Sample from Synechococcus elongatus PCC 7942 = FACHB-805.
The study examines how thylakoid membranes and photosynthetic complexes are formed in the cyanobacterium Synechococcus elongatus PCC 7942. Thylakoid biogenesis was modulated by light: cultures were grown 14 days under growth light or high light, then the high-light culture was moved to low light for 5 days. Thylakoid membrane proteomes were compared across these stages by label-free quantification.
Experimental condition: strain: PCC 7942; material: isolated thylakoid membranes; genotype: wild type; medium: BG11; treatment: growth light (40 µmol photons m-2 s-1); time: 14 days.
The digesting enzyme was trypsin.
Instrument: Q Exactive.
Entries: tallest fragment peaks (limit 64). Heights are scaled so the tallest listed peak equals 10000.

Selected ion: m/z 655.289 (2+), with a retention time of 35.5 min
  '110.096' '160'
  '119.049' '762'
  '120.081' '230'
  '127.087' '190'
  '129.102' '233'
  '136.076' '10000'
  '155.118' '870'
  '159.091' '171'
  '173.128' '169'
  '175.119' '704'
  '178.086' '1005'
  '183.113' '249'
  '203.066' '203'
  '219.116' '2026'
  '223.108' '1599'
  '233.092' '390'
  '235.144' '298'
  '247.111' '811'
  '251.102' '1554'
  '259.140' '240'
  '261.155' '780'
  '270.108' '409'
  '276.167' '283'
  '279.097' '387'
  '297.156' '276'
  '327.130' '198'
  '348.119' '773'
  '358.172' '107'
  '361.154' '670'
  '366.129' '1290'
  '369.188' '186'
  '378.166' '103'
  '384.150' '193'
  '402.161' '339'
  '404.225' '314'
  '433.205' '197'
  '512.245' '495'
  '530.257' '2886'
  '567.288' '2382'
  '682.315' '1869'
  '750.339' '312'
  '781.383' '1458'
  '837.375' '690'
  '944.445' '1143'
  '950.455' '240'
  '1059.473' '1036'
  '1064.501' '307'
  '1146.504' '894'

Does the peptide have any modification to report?
No, there is none to report.

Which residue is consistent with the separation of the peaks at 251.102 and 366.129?
The spacing of 115.027 matches aspartate (D), whose residue mass is 115.027.

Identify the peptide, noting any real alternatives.
1. YSDYVDYQTR 0.99

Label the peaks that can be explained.
Y immonium = 136.076, y1 = 175.119, int(SD) = 203.066, a2 = 223.108, b2-H2O = 233.092, b2 = 251.102, y2-NH3 = 259.140, y2 = 276.167, int(DY) = 279.097, b3-H2O = 348.119, b3 = 366.129, int(DYV) = 378.166, y3 = 404.225, y4 = 567.288, y5 = 682.315, y6 = 781.383, y7 = 944.445, y8 = 1059.473, y9 = 1146.504

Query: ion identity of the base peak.
Peak at m/z 136.076, assigned Y immonium: the immonium ion of tyrosine.

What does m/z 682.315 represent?
m/z 682.315 is labelled y5, which refers to the last 5 residues (DYQTR), charge 1+.

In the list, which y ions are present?
y1, y2, y3, y4, y5, y6, y7, y8 and y9.

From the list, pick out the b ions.
b2 and b3.